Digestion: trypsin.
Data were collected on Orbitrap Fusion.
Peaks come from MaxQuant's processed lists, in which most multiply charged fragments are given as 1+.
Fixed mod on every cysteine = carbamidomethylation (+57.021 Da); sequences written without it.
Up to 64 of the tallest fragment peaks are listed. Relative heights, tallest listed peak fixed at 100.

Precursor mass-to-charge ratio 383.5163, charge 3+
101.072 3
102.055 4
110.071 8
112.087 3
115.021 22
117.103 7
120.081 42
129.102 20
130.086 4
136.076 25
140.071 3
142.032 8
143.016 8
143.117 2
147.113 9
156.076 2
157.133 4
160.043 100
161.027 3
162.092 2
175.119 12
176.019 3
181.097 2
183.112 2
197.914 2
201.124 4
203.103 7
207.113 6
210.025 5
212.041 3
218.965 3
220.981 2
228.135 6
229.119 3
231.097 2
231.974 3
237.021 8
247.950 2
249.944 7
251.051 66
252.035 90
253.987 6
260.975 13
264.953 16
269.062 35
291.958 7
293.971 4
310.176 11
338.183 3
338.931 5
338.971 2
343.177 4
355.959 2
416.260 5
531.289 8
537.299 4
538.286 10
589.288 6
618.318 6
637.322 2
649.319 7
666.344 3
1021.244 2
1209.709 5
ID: TELDTHNYR
How sure: fairly high
Formula: C48H73N15O18 | Precursor mass error: +1.1 ppm | Explained intensity: 10% | Cleavages seen: 4 of 8 | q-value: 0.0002 | Precursor neutral mass: 1147.527 Da | Stretches of unproven order: T1-E2, L3-T5, H6-N7
Identified fragments: 102.055 is immonium E, 110.071 is immonium H, 112.087 is immonium R-NH3, 136.076 is immonium Y, 175.119 is y1, 203.103 is a2, 231.097 is b2, 338.183 is y2, 589.288 is y4